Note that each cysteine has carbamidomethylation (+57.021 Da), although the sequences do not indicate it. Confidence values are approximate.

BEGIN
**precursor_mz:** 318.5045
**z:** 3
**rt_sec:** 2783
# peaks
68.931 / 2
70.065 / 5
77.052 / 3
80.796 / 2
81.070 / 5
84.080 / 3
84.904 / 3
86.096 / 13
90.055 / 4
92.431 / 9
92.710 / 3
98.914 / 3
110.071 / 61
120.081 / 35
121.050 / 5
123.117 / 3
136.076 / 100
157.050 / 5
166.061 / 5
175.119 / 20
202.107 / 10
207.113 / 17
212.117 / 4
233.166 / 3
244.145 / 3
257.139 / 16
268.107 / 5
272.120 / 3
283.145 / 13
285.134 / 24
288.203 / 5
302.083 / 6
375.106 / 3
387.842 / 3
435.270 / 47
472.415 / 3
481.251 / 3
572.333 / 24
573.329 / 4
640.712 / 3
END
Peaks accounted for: {"y(1) +R": 175.119, "y(2) +L": 288.203, "y(3) +F": 435.270, "y(4) +H": 572.333, "a(2)": 207.113, "int FH-CO": 257.139, "int FH": 285.134, "imm. L/I": 86.096, "imm. H": 110.071, "imm. F": 120.081, "imm. Y": 136.076}
Peptide call: AYFHFLR
Estimated probability: 95%
Modifications: none | Monoisotopic mass: 952.4919 Da | Bond coverage: 4 of 6 | Order not fixed by the main ion series: A1-F3

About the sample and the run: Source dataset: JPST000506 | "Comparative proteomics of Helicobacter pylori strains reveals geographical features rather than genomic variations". Recorded for this sample: organism: Helicobacter pylori. Proteolytic enzyme: trypsin.